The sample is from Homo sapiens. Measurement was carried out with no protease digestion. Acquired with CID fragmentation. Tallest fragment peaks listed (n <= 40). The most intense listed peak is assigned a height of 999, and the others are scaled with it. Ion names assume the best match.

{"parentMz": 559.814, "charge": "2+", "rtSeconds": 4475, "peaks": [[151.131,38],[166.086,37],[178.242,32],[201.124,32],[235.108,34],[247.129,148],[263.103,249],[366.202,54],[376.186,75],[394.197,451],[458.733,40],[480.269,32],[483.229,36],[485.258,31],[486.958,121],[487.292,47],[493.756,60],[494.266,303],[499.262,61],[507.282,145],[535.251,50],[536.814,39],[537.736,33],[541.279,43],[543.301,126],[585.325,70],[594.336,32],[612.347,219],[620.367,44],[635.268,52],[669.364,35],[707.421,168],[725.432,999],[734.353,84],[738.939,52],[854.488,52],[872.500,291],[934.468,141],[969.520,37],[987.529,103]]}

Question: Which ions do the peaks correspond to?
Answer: y2 +DL = 247.13 | y3 +F = 394.20 | y4 +I = 507.28 | y5 +L = 620.37 | b4 = 499.26 | b5 +L = 612.35 | b6 +I = 725.43 | b7 +F = 872.50 | b8 +D = 987.53 | b8^2 = 494.27 | y3-H2O = 376.19 | b5-H2O = 594.34 | b6-H2O = 707.42 | b7-H2O = 854.49 | b8-H2O = 969.52 | b8-H2O^2 = 485.26 | FD-CO internal = 235.11 | FD internal = 263.10

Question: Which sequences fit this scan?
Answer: ERNVLIFDL 0.99

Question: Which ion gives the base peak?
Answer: m/z: 725.432 | Ion: b6 | Description: the first 6 residues (ERNVLI), charge 1+

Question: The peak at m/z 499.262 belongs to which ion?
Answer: m/z 499.262, ion b4, the first 4 residues (ERNV), charge 1+.

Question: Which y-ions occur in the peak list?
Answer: y2, y3, y4 and y5.